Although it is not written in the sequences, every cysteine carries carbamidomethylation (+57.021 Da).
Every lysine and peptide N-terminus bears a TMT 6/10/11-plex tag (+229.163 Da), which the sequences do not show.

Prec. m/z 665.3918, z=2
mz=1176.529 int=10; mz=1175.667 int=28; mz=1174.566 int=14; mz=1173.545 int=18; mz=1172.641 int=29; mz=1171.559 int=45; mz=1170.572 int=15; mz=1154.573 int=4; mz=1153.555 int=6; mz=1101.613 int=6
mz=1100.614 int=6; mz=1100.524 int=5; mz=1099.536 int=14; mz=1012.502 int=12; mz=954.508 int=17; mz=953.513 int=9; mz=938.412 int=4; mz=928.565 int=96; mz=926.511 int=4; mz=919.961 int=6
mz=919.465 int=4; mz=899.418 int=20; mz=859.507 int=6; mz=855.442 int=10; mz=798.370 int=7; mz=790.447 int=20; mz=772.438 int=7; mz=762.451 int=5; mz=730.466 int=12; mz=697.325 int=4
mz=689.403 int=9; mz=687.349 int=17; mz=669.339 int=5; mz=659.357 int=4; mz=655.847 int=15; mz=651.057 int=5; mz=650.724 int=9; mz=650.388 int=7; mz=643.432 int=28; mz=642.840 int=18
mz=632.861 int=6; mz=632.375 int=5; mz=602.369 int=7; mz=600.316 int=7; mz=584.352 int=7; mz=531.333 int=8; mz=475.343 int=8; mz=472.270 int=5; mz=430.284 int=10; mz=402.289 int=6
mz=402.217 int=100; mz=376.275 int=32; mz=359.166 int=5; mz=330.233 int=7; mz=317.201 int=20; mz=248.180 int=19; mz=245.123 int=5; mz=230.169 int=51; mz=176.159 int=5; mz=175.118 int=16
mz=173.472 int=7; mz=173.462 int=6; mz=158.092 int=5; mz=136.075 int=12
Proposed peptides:
1. GDPTSPAVK, 99%
Theoretical neutral mass: 1328.7706 Da | Precursor mass error: -1.1 ppm | From protein: Protein kinase domain-containing protein (CTHT_0042880, G0SAN2) | Precursor neutral mass: 1328.769 Da | Order taken from the database: G1-D2, P3-T4, P6-A7
Peak identities:
402.217 → b2+
928.565 → y7+
230.169 → cleaved tag
376.275 → y1+
643.432 → y4+
687.349 → b5+
954.508 → b8+
730.466 → y5+
855.442 → b7+
475.343 → y2+
600.316 → b4+
669.339 → b5-H2O+
926.511 → a8+
659.357 → a5+

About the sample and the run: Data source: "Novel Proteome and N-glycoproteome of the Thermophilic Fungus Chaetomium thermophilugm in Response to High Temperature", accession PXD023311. Sample from Thermochaetoides thermophila. The sample: strain: CGMCC 3.17990; material: mycelium; medium: CCM medium; time: 3 days growth; temperature: 30, 50 and 55 °C mixed in one TMT set; fraction: 16. Digestion protease: trypsin. Spectra were recorded on Q Exactive Plus using HCD fragmentation.